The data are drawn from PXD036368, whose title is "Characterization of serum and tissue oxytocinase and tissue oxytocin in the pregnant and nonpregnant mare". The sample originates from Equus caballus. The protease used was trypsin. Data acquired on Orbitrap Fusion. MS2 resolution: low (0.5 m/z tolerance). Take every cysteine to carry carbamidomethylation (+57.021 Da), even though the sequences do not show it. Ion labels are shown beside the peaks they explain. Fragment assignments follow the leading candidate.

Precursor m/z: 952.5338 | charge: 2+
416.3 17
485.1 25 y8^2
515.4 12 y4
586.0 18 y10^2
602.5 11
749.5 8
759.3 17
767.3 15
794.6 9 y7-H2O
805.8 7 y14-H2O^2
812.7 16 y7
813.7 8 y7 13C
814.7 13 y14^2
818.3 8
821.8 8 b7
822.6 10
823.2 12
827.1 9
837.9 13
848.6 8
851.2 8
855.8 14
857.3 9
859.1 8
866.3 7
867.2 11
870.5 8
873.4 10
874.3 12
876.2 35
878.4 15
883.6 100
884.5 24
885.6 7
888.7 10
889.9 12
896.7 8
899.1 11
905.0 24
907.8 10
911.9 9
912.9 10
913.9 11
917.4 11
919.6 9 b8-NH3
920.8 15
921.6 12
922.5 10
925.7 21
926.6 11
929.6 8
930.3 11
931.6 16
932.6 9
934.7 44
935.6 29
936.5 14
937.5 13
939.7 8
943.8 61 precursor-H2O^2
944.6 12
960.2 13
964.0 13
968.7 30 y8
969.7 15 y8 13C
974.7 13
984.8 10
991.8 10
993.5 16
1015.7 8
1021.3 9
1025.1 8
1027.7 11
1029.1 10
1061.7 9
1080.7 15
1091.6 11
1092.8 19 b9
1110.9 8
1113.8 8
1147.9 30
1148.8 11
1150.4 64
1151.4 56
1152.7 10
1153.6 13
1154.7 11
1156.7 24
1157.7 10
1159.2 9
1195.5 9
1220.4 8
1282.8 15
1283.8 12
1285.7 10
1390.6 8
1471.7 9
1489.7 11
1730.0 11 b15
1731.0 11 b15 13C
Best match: YLSQIESDRLALLQVR
Probability: 90%
Modifications: none
Formula: C84H142N24O26
Monoisotopic mass: 1903.0527 Da
Mass error: +0.2 ppm
Bond coverage: 7 of 15
Protein's organism: Equus caballus
Order not shown by the fragments: Y1-L2, S3-E6, L10-L12, L13-V15